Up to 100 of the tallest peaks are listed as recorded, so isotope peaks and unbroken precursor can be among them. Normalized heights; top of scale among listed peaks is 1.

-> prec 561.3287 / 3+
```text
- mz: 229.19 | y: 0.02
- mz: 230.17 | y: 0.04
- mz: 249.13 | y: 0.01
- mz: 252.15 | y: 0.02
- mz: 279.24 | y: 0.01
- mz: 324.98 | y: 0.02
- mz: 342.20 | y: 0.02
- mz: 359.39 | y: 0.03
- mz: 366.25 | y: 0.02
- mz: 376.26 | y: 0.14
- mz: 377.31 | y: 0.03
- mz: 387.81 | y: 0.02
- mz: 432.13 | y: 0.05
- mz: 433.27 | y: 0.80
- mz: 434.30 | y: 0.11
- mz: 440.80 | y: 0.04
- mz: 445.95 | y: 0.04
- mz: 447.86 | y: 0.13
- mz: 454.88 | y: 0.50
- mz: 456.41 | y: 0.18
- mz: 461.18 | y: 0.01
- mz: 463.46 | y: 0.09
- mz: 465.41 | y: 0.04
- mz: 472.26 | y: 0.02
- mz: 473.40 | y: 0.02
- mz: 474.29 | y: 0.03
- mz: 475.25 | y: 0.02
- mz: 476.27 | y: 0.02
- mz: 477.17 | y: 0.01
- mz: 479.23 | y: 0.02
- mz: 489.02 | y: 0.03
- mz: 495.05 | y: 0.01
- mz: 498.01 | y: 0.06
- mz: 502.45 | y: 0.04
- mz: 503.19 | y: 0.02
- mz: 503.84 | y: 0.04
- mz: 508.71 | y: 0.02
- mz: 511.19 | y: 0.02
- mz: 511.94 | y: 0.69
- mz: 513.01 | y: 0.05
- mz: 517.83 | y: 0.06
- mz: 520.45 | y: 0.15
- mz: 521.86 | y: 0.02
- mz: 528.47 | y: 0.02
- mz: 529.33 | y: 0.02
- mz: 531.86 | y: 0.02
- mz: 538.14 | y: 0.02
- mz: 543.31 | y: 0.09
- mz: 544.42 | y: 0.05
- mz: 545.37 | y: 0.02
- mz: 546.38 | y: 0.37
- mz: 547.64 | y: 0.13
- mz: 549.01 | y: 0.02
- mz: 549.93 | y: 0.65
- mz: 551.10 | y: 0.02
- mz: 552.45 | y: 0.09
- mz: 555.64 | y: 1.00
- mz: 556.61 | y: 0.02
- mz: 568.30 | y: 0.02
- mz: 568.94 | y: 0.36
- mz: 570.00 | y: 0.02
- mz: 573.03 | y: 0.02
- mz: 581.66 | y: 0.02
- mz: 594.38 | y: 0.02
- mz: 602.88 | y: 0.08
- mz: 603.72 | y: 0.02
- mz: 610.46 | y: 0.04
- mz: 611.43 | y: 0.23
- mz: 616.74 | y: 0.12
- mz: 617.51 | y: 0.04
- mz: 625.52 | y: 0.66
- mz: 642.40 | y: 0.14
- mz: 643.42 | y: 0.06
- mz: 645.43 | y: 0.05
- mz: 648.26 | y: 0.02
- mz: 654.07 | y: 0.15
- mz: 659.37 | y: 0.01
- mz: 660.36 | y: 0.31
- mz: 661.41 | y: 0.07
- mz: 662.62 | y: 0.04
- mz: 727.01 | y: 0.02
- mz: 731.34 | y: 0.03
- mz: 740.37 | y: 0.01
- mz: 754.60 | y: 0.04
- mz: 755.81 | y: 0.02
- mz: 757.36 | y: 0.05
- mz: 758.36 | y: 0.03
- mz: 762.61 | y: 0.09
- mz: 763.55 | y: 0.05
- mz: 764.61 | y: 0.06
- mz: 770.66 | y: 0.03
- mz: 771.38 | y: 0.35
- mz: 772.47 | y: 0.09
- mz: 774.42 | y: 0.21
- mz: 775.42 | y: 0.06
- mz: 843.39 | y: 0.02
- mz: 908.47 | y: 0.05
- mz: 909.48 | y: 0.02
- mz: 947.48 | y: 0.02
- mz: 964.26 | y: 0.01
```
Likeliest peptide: (+229.16)-EIAVEHNNLGK(+229.16)
Confidence: 99%
PTMs: a TMT 6/10/11-plex tag on the N-terminus and a TMT 6/10/11-plex tag on K11
Formula: C68[13C]8H126N18[15N]2O22
Monoisotopic mass: 1680.9565 Da
Precursor mass error: +4.6 ppm
Bond coverage: 8 of 10
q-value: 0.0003
Protein match: Semaphorin-6D (SEMA6D, Q8NFY4)
Location: 239-249
Neutral mass: 1680.964 Da
Order not shown by the fragments: E1-A3
Assignments: y1 = 376.26, y2 = 433.27, y2+i = 434.30, b6(2+) = 454.88, y6(2+) = 456.41, b7(2+) = 511.94, b3 = 543.31, y3 = 546.38, precursor-18(3+) = 555.64, b8(2+) = 568.94, b9(2+) = 625.52, b4 = 642.40, b10(2+) = 654.07, y4 = 660.36, y4+i = 661.41, b5 = 771.38, b5+i = 772.47, y5 = 774.42, y5+i = 775.42, b6 = 908.47, b6+i = 909.48

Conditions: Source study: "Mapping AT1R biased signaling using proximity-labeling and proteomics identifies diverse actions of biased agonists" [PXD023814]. The material is from Homo sapiens. Doxycycline-induced AT1R-APEX cells, biotin-phenol/H2O2 labeling, TCA precipitation, streptavidin enrichment, LysC/trypsin on-bead digestion, SL-TMT labeling and pooling, Sep-Pak C18; Orbitrap Fusion / Fusion Lumos LC-MS/MS. Sample conditions: material: cells (streptavidin-enriched proximity-labeled proteins); genotype: doxycycline-inducible AT1R-APEX overexpression; extract: biotin-streptavidin enrichment; method: TMT multiplexed labeling, Orbitrap. The protease here was trypsin. These are CID spectra. Fragments were measured at unit resolution, so match them within 0.5 m/z.